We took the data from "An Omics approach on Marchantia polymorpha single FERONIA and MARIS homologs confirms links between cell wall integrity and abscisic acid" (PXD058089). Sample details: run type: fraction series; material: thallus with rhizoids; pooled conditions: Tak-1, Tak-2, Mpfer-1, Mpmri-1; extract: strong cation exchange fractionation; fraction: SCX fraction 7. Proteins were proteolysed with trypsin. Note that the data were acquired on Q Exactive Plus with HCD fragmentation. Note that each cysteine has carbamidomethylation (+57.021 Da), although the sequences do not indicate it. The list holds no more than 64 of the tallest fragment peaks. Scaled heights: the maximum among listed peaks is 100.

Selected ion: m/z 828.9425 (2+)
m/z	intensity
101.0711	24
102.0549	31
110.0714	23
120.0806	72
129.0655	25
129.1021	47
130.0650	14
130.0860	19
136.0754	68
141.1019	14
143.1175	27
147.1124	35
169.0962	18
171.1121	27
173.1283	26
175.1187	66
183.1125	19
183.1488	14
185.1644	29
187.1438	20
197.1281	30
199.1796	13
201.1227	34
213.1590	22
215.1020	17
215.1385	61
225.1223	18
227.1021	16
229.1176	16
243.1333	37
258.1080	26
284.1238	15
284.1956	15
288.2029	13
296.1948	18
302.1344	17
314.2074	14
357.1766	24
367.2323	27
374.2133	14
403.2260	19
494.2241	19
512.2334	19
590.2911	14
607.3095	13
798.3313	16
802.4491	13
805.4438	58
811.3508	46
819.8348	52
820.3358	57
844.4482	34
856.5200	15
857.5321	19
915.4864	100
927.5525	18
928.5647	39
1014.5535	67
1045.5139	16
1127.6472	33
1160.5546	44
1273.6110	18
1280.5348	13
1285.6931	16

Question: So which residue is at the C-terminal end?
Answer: That is arginine (R).

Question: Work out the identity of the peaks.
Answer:
175.1187  y1 +R
374.2133  y3 +QA
844.4482  y7
915.4864  y8 +A
1014.5535  y9 +V
1127.6472  y10 +L
243.1333  b2 +EL
225.1223  b2-H2O
512.2334  b5-H2O
102.0549  a1
215.1385  a2
284.1956  int. LVA
296.1948  int. TLV-H2O
314.2074  int. TLV
101.0711  imm. Q

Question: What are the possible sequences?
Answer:
1) ELEGTLVADEIIQAR: secure